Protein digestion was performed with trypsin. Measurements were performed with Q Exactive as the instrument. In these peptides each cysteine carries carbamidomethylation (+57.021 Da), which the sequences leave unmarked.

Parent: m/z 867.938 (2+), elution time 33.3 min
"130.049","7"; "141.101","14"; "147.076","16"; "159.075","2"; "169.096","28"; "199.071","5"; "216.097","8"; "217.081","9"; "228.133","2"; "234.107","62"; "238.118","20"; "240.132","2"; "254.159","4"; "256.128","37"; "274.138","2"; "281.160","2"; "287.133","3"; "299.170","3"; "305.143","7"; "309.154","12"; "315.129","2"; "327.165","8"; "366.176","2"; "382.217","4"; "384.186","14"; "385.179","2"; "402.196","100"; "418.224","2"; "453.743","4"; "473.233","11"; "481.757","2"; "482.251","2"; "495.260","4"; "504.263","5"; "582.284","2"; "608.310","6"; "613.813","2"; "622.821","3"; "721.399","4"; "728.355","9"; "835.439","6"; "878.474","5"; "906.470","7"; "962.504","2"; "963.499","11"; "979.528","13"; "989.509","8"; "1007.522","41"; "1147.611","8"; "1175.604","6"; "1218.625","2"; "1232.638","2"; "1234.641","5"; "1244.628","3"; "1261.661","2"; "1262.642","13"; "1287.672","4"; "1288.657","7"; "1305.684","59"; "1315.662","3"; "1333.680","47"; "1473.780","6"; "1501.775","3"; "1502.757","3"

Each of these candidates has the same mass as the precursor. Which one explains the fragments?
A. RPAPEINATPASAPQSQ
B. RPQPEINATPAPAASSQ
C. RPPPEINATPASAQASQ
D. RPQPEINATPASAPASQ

D
Matched fragment ions of the b and y series: 4 for A, 14 for B, 5 for C and 19 for D.

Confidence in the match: firm, 99%
Peak identities:
mz,ion
147.076,y1+
234.107,y2+
305.143,y3+
402.196,y4+
473.233,y5+
728.355,y8+
254.159,b2+
382.217,b3+
608.310,b5+
721.399,b6+
835.439,b7+
906.470,b8+
453.743,b8++
1007.522,b9+
504.263,b9++
1175.604,b11+
1262.642,b12+
1333.680,b13+
1501.775,b15+
130.049,y1-NH3+
216.097,y2-H2O+
217.081,y2-NH3+
287.133,y3-H2O+
384.186,y4-H2O+
989.509,b9-H2O+
495.260,b9-H2O++
1244.628,b12-H2O+
622.821,b12-H2O++
1315.662,b13-H2O+
878.474,a8+
979.528,a9+
1147.611,a11+
1234.641,a12+
1305.684,a13+
1473.780,a15+
141.101,internal-PA-CO
159.075,internal-AS
169.096,internal-PA
228.133,internal-IN
238.118,internal-PAS-H2O
240.132,internal-APA
256.128,internal-PAS
299.170,internal-INA
327.165,internal-PASA